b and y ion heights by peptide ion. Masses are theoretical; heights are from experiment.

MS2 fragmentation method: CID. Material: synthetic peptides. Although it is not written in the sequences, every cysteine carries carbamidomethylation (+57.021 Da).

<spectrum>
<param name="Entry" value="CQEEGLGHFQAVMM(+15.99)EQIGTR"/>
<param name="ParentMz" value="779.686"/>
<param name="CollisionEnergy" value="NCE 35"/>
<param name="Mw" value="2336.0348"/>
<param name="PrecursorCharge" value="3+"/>
<mzs>276.167 289.096 333.188 352.190 418.139 425.708 446.272 456.187 491.228 529.722 540.762 547.182 574.331 576.281 593.751 604.203 629.269 640.310 678.804 703.373 713.844 717.287 744.324 774.309 782.374 810.885 817.842 850.409 867.427 882.363 895.937 911.368 946.392 960.459 981.449 1002.934 1024.980 1031.445 1058.436 1080.518 1081.969 1089.009 1151.555 1186.495 1257.532 1279.613 1356.600 1426.682 1487.641 1763.719</mzs>
<intensities>4 11 17 1 7 6 13 4 10 12 9 8 17 7 15 3 36 12 53 24 8 11 17 1 1 16 11 30 6 14 49 8 22 40 73 27 100 8 5 25 15 6 18 7 5 6 8 1 4 1</intensities>
<assignment>"y2" "b2" "y3" "y6^2+" "b3" "y7^2+" "y4" "b8^2+" "y8^2+" "b9^2+" "y9^2+" "b4" "y5" "y10^2+" "b10^2+" "b5" "b11^2+" "y11^2+" "b12^2+" "y6" "y12^2+" "b6" "b13^2+" "b7" "y13^2+" "y14^2+" "b14^2+" "y7" "y15^2+" "b15^2+" "y16^2+" "b8" "b16^2+" "y17^2+" "y8" "b17^2+" "y18^2+" "b18^2+" "b9" "y9" "b19^2+" "y19^2+" "y10" "b10" "b11" "y11" "b12" "y12" "b13" "b15"</assignment>
</spectrum>

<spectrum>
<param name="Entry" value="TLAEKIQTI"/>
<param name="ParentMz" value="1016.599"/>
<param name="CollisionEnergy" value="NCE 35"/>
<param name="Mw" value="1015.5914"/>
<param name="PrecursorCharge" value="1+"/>
<mzs>286.176 361.208 415.219 474.292 543.314 602.387 656.398 731.430 784.456 802.467 885.504 915.551</mzs>
<intensities>1 1 17 1 28 11 100 13 75 14 77 1</intensities>
<assignment>"b3" "y3" "b4" "y4" "b5" "y5" "b6" "y6" "b7" "y7" "b8" "y8"</assignment>
</spectrum>

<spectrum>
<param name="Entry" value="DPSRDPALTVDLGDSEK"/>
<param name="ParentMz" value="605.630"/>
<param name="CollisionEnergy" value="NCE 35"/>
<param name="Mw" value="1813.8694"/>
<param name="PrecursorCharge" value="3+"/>
<mzs>213.087 268.122 276.155 286.127 300.119 334.654 363.187 370.172 382.177 426.714 431.711 456.220 477.238 478.214 482.235 526.772 535.236 538.777 571.247 574.296 584.286 622.822 640.828 648.320 668.300 669.338 680.336 726.852 739.337 758.386 763.347 770.368 801.902 834.889 850.429 852.421 862.415 953.469 963.463 1052.537 1076.547 1147.584 1167.564 1280.648</mzs>
<intensities>1 1 1 1 1 2 5 7 1 34 9 5 52 19 21 60 57 16 13 8 54 5 59 19 1 15 1 11 15 1 100 3 4 6 1 20 24 9 18 1 2 1 1 1</intensities>
<assignment>"b2" "y5^2+" "y2" "b5^2+" "b3" "b6^2+" "y3" "b7^2+" "y7^2+" "b8^2+" "y8^2+" "b4" "b9^2+" "y4" "y9^2+" "b10^2+" "y5" "y10^2+" "b5" "y11^2+" "b11^2+" "y12^2+" "b12^2+" "y6" "b6" "b13^2+" "y13^2+" "b14^2+" "b7" "y14^2+" "y7" "b15^2+" "y15^2+" "b16^2+" "y16^2+" "b8" "y8" "b9" "y9" "b10" "y10" "y11" "b11" "b12"</assignment>
</spectrum>

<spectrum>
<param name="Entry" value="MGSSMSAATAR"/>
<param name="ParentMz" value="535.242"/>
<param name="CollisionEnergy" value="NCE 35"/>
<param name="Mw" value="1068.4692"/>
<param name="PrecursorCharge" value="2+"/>
<mzs>175.119 189.069 245.143 246.156 276.101 347.204 354.179 363.133 397.695 418.241 441.211 469.722 489.278 494.174 576.310 581.206 652.243 707.350 723.280 794.383 824.328 881.415 895.365 938.436</mzs>
<intensities>4 3 1 4 7 13 2 6 1 33 10 5 30 18 100 4 4 38 5 19 2 13 2 17</intensities>
<assignment>"y1" "b2" "y5^2+" "y2" "b3" "y3" "y7^2+" "b4" "y8^2+" "y4" "y9^2+" "y10^2+" "y5" "b5" "y6" "b6" "b7" "y7" "b8" "y8" "b9" "y9" "b10" "y10"</assignment>
</spectrum>

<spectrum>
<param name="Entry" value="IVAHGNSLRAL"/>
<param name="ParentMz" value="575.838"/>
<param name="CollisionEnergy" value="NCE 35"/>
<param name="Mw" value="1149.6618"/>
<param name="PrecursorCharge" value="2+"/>
<mzs>203.139 213.160 239.642 284.197 337.203 340.180 359.240 421.256 434.243 469.762 472.324 474.772 478.277 510.291 519.296 559.356 592.320 673.399 679.352 730.421 792.436 867.480 938.517 948.537 1019.574 1037.585</mzs>
<intensities>1 5 1 3 1 1 5 16 85 100 4 29 11 26 36 12 3 31 2 73 2 18 24 1 1 1</intensities>
<assignment>"y2" "b2" "b5^2+" "b3" "y6^2+" "b7^2+" "y3" "b4" "y8^2+" "y9^2+" "y4" "b9^2+" "b5" "b10^2+" "y10^2+" "y5" "b6" "y6" "b7" "y7" "b8" "y8" "y9" "b9" "b10" "y10"</assignment>
</spectrum>

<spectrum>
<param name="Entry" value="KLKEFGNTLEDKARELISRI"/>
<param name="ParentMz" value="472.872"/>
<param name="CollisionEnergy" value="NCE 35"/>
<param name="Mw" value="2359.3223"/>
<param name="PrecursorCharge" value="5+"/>
<mzs>167.113 188.121 216.136 235.143 242.186 244.663 250.166 273.157 288.203 296.187 301.205 319.866 323.700 344.534 352.211 362.565 365.727 370.281 375.235 387.549 400.907 409.232 443.777 459.756 479.296 481.616 488.319 499.324 515.298 516.298 543.343 544.302 553.313 572.320 580.819 600.857 601.403 621.343 638.333 646.392 662.705 664.357 665.378 691.716 702.380 703.414 707.055 721.920 730.446 743.750 744.750 772.444 817.457 829.465 857.976 880.471 886.547 918.504 931.510 957.584 1031.588 1037.071 1160.631</mzs>
<intensities>1 1 1 1 3 1 1 1 1 1 3 1 2 1 1 18 1 1 5 1 100 4 9 1 15 2 4 4 9 3 5 4 9 24 9 16 16 4 3 1 1 9 23 1 1 1 1 1 1 1 1 1 1 1 1 1 1 1 1 1 1 1 1</intensities>
<assignment>"b4^3+" "y3^2+" "b5^3+" "b6^3+" "b2" "y4^2+" "b4^2+" "b7^3+" "y2" "y7^3+" "y5^2+" "y8^3+" "b5^2+" "b9^3+" "b6^2+" "y9^3+" "y6^2+" "b3" "y3" "b10^3+" "y10^3+" "b7^2+" "y7^2+" "b8^2+" "y8^2+" "y12^3+" "y4" "b4" "y13^3+" "b9^2+" "y9^2+" "b14^3+" "y14^3+" "y15^3+" "b10^2+" "y10^2+" "y5" "y16^3+" "b11^2+" "b5" "b17^3+" "y17^3+" "y11^2+" "b18^3+" "b12^2+" "b6" "y18^3+" "y12^2+" "y6" "b19^3+" "y19^3+" "y13^2+" "b7" "y14^2+" "y15^2+" "b15^2+" "y7" "b8" "y16^2+" "y8" "b9" "b18^2+" "b10"</assignment>
</spectrum>

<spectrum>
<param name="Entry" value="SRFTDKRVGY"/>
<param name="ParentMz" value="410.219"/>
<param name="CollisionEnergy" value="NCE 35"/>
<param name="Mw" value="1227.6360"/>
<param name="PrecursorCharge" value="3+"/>
<mzs>182.081 239.103 244.140 246.632 304.145 311.687 338.171 368.193 369.201 391.209 446.243 492.257 493.259 494.272 524.288 571.309 607.283 622.367 735.378 737.394 838.442 985.510</mzs>
<intensities>9 6 3 1 1 100 2 1 4 3 10 5 5 16 16 1 68 5 1 2 1 1</intensities>
<assignment>"y1" "y2" "b2" "b4^2+" "b5^2+" "y5^2+" "y3" "b6^2+" "y6^2+" "b3" "b7^2+" "b4" "y8^2+" "y4" "b9^2+" "y9^2+" "b5" "y5" "b6" "y6" "y7" "y8"</assignment>
</spectrum>

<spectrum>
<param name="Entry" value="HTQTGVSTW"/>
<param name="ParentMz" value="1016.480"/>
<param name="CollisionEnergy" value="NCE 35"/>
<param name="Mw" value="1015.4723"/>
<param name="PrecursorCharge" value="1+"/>
<mzs>306.145 367.172 393.177 468.220 492.245 525.242 549.267 624.310 650.314 711.342 778.373 812.390 879.421</mzs>
<intensities>6 10 3 11 1 11 3 100 15 36 31 71 14</intensities>
<assignment>"y2" "b3" "y3" "b4" "y4" "b5" "y5" "b6" "y6" "b7" "y7" "b8" "y8"</assignment>
</spectrum>

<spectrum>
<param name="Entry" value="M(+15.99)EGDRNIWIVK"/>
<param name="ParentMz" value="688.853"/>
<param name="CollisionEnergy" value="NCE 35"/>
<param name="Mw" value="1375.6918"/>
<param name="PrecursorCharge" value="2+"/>
<mzs>246.181 277.085 303.121 334.107 359.265 360.142 416.685 449.134 464.790 509.724 522.303 545.345 550.814 566.266 605.235 615.336 615.800 658.429 719.278 772.472 832.362 928.573 1018.441 1043.600 1100.621 1131.525 1229.664 1230.594</mzs>
<intensities>26 3 1 2 14 3 4 15 20 70 4 27 61 53 5 10 29 42 5 3 42 32 59 2 5 100 6 72</intensities>
<assignment>"y2" "b2" "b5^2+" "b3" "y3" "b6^2+" "b7^2+" "b4" "y7^2+" "b8^2+" "y8^2+" "y4" "y9^2+" "b9^2+" "b5" "y10^2+" "b10^2+" "y5" "b6" "y6" "b7" "y7" "b8" "y8" "y9" "b9" "y10" "b10"</assignment>
</spectrum>

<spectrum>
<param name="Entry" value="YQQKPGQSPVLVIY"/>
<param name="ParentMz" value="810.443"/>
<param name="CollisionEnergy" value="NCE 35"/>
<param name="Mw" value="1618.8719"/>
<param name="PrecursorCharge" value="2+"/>
<mzs>292.129 295.165 394.234 420.188 459.227 507.318 507.754 548.283 557.288 606.386 613.830 645.336 663.364 664.882 702.357 703.439 719.906 728.912 790.471 830.416 917.448 918.529 975.551 1014.500 1072.604 1113.569 1200.699 1226.653 1325.721 1328.757 1438.805 1456.816</mzs>
<intensities>13 15 6 22 1 6 6 53 4 4 13 7 100 15 9 16 95 3 13 26 22 9 1 1 59 21 10 33 44 6 1 1</intensities>
<assignment>"b2" "y2" "y3" "b3" "b8^2+" "y4" "b9^2+" "b4" "b10^2+" "y5" "b11^2+" "b5" "b12^2+" "y12^2+" "b6" "y6" "b13^2+" "y13^2+" "y7" "b7" "b8" "y8" "y9" "b9" "y10" "b10" "y11" "b11" "b12" "y12" "b13" "y13"</assignment>
</spectrum>

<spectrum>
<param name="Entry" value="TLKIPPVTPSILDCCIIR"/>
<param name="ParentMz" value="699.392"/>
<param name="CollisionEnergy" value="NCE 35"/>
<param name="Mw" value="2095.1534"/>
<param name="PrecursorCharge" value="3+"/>
<mzs>201.147 215.139 277.189 281.163 288.203 343.234 361.178 375.250 401.287 425.773 456.318 474.300 475.233 517.816 531.775 553.371 561.318 574.358 575.291 623.818 630.900 650.424 674.342 688.413 721.348 749.492 768.429 772.402 820.929 836.375 848.444 850.540 877.471 904.986 941.518 947.592 949.459 961.528 998.060 1034.625 1062.543 1147.708 1149.575 1246.628 1260.793 1347.676 1375.820 1446.744</mzs>
<intensities>1 1 2 1 7 3 4 1 4 6 9 4 7 4 8 8 11 28 7 100 23 5 24 29 14 11 12 7 8 44 7 47 6 26 20 4 41 47 1 3 5 3 3 5 1 1 1 1</intensities>
<assignment>"y3^2+" "b2" "b5^2+" "y4^2+" "y2" "b3" "y5^2+" "b7^2+" "y3" "b8^2+" "b4" "b9^2+" "y7^2+" "b10^2+" "y8^2+" "b5" "y4" "b11^2+" "y9^2+" "y10^2+" "b12^2+" "b6" "y11^2+" "b13^2+" "y5" "b7" "b14^2+" "y13^2+" "y14^2+" "y6" "b15^2+" "b8" "y15^2+" "b16^2+" "y16^2+" "b9" "y7" "b17^2+" "y17^2+" "b10" "y8" "b11" "y9" "y10" "b12" "y11" "b13" "y12"</assignment>
</spectrum>

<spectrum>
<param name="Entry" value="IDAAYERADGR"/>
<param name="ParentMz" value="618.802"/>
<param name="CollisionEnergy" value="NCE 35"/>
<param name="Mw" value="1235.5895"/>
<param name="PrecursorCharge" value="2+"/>
<mzs>175.119 229.118 232.140 287.656 300.155 347.167 352.178 371.193 410.203 418.204 433.709 445.722 469.228 503.235 504.746 531.746 534.256 562.260 574.306 663.298 703.348 819.400 866.411 890.437 937.449 1005.464 1008.486 1062.485 1123.513</mzs>
<intensities>1 1 33 2 1 1 1 1 1 1 1 1 1 1 100 1 1 1 2 1 1 1 1 1 1 50 1 1 1</intensities>
<assignment>"y1" "b2" "y2" "y5^2+" "b3" "y3" "y6^2+" "b4" "b7^2+" "y4" "y7^2+" "b8^2+" "y8^2+" "b9^2+" "y9^2+" "b10^2+" "b5" "y10^2+" "y5" "b6" "y6" "b7" "y7" "b8" "y8" "b9" "y9" "b10" "y10"</assignment>
</spectrum>